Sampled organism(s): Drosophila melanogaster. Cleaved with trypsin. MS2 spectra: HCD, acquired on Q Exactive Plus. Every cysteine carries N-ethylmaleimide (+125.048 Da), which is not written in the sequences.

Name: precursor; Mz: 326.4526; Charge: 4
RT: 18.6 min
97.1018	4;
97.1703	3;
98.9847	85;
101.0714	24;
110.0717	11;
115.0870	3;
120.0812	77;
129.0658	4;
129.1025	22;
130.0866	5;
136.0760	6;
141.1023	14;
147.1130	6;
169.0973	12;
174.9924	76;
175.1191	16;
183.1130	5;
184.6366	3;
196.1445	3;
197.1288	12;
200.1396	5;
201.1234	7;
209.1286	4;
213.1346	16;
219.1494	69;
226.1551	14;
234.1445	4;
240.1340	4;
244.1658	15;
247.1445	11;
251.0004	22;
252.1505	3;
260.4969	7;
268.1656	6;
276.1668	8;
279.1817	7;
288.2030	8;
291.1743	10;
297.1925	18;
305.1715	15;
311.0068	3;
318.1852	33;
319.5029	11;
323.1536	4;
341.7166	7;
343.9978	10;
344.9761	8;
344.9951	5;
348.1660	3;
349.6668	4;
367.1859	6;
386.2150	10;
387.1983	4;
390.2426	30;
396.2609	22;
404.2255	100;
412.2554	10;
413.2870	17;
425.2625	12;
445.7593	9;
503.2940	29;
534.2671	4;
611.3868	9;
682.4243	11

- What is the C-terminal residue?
  K, that is, lysine.

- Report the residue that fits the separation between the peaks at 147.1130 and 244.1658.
  For a gap of 97.0528, the match is proline (P), with residue mass 97.0528.

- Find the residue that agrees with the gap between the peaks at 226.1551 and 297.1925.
  Observed 71.0374, residue mass 71.0371, matched to alanine (A).

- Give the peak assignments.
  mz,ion
147.1130,y1
244.1658,y2
412.2554,y4
611.3868,y6
682.4243,y7
341.7166,y7^2+
390.2426,y8^2+
260.4969,y8^3+
226.1551,b2
297.1925,b3
396.2609,b4
129.1025,y1-H2O
130.0866,y1-NH3
445.7593,y9-NH3^2+
209.1286,b2-NH3
279.1817,b3-H2O
101.0714,imm(Q)

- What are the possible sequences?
  KPAVQPAAKPAPK (confidence 0.99)

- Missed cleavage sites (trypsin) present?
  Count: 0.

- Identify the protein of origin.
  Nopp140, isoform E (Nopp140, M9PFZ1), residues 240 to 252.

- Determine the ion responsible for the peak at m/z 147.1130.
  m/z: 147.1130 | Ion: y1 | Description: the last residue (K), charge 1+

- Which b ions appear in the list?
  b2, b3 and b4.